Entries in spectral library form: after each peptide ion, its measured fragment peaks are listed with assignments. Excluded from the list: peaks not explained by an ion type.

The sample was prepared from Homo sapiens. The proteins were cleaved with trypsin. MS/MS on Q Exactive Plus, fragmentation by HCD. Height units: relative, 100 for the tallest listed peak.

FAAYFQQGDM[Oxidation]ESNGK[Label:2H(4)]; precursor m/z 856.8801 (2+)
191.120 34 a2
208.160 17 y2
219.113 97 b2
290.150 100 b3
306.145 11 int AAY
322.202 12 y3
382.176 15 int AYF
409.235 22 y4
425.218 33 a4
453.214 17 b4
621.318 9 y6-CH4SO
685.315 15 y6
793.366 25 y8-CH4SO
838.396 15 b7-H2O
839.375 9 b7-NH3
921.429 12 y9-CH4SO
967.405 12 y9-H2O
968.394 22 y9-NH3
985.418 30 y9
1049.476 12 y10-CH4SO
1096.458 29 y10-NH3
1113.488 18 y10
1196.547 28 y11-CH4SO
1260.544 36 y11
1423.627 13 y12
Probability correct: 0.99

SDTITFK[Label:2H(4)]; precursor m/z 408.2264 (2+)
86.096 99 immonium L/I
88.039 6 immonium D
120.081 25 immonium F
133.128 35 y1-H2O
134.112 25 y1-NH3
151.138 71 y1
175.071 100 a2
187.144 39 int TI-CO
197.128 11 int TI-H2O
203.066 94 b2
215.139 30 int TI
217.082 8 int DT
221.128 24 int TF-CO
249.124 9 int TF
280.197 8 y2-H2O
286.104 10 b3-H2O
298.209 58 y2
304.116 13 b3
316.186 20 int TIT
355.705 17 y6-H2O(2+)
399.255 100 y3
500.229 52 b5-H2O
512.338 33 y4
595.377 9 y5-H2O
613.392 74 y5
710.406 21 y6-H2O
728.416 32 y6
Probability correct: 0.99

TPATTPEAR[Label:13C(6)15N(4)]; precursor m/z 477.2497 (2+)
171.113 50 a2
185.128 16 y1
199.108 43 b2
252.136 14 b3-H2O
256.165 34 y2
270.144 25 b3
353.182 13 b4-H2O
417.722 26 y8-H2O(2+)
426.728 43 y8(2+)
482.260 50 y4
583.311 36 y5
684.358 93 y6
755.393 100 y7
852.445 14 y8
Probability correct: 0.99

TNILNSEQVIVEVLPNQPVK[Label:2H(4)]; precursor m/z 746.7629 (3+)
185.165 10 int VI-CO
199.071 5 b2-NH3
201.124 15 int VE-CO
212.104 8 int PN
213.160 10 int VI
216.098 49 b2
229.118 22 int VE
328.188 5 int VEV
329.182 22 b3
340.161 20 int PNQ
342.204 7 int IVE
343.712 7 y6(2+)
347.259 23 y3
441.270 5 y8-NH3(2+)
442.267 8 b4
444.211 5 int LNSE
458.294 7 y4-NH3
536.283 6 int PNQPV
556.310 6 b5
589.363 6 y5
643.346 4 b6
669.393 9 y6-NH3
686.415 100 y6
755.364 6 b7-NH3
772.382 8 b7
799.500 29 y7
882.433 4 b8-H2O
883.417 10 b8-NH3
898.569 19 y8
900.436 19 b8
981.503 5 b9-H2O
982.493 14 b9-NH3
999.512 32 b9
1009.608 4 y9-H2O
1027.615 23 y9
1095.570 6 b10-NH3
1112.598 11 b10
1126.677 27 y10
1211.665 4 b11
1239.770 5 y11
1240.767 5 y11 13C
Probability correct: 0.99

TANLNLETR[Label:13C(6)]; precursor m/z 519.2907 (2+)
145.097 100 a2
173.092 86 b2
181.139 8 y1
282.186 20 y2
287.135 25 b3
411.229 10 y3
524.314 17 y4
638.355 47 y5
751.433 38 y6
848.457 10 y7-NH3
865.481 50 y7
919.493 7 y8-NH3
936.509 12 y8
Probability correct: 0.99